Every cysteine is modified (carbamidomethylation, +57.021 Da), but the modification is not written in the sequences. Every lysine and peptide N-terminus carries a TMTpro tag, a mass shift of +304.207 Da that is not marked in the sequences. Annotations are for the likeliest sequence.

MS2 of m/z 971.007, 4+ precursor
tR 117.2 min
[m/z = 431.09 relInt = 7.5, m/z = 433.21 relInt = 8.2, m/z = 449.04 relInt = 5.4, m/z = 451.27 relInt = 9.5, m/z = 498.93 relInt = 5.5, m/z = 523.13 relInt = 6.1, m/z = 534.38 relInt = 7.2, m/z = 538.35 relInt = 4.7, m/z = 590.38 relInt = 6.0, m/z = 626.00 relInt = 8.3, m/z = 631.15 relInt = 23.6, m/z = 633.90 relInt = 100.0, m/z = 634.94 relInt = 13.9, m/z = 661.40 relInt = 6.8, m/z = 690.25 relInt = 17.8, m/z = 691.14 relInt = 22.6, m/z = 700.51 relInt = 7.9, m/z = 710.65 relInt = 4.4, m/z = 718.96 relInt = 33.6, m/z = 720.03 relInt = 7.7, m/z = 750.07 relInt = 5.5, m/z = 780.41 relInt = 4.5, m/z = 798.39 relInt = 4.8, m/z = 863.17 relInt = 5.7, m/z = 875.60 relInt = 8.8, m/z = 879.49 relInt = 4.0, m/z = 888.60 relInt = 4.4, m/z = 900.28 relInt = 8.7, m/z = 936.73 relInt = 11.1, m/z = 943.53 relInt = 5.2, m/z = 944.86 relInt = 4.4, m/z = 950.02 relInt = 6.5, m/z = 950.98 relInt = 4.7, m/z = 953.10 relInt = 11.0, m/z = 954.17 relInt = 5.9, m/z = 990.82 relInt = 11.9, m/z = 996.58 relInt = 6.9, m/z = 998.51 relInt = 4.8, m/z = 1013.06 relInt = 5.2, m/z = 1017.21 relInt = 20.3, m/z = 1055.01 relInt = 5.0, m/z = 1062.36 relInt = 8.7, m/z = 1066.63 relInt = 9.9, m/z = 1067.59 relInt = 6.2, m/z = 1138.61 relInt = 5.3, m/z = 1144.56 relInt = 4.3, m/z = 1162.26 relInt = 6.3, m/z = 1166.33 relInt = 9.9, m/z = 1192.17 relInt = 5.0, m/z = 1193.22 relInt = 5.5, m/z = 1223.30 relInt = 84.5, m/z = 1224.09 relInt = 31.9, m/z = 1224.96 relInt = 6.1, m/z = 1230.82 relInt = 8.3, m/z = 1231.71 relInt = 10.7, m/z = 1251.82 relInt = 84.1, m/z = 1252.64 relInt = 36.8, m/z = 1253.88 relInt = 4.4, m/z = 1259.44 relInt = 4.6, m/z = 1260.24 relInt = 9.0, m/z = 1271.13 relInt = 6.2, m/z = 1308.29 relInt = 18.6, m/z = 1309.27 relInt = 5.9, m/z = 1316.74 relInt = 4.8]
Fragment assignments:
m/z 451.27: y1
m/z 538.35: y2
m/z 798.39: y4
m/z 998.51: y6
m/z 1066.63: y17(2+)
m/z 1223.30: y20(2+)
m/z 1251.82: y21(2+)
m/z 1308.29: y22(2+)
m/z 590.38: b3
m/z 661.40: b4
m/z 996.58: b7
m/z 633.90: b10(2+)
m/z 718.96: b12(2+)
m/z 875.60: b15(2+)
m/z 433.21: y1-H2O or b6(2+)
Match: TAIAM(+15.99)GMAQALGPDTPFTAIAGSEIFSLEMSK - 65%; alternatively TAIAMGM(+15.99)AQALGPDTPFTAIAGSEIFSLEMSK - 20%
Positional isomers that this scan does not fully resolve.
Species: Homo sapiens; Measured neutral mass: 3879.999 Da

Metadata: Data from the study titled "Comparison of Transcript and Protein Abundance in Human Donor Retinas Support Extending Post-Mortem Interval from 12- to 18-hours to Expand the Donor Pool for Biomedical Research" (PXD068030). Source species: Homo sapiens. Cleaved with trypsin. Acquired on Orbitrap Eclipse with CID. Fragment tolerance: 0.5 m/z.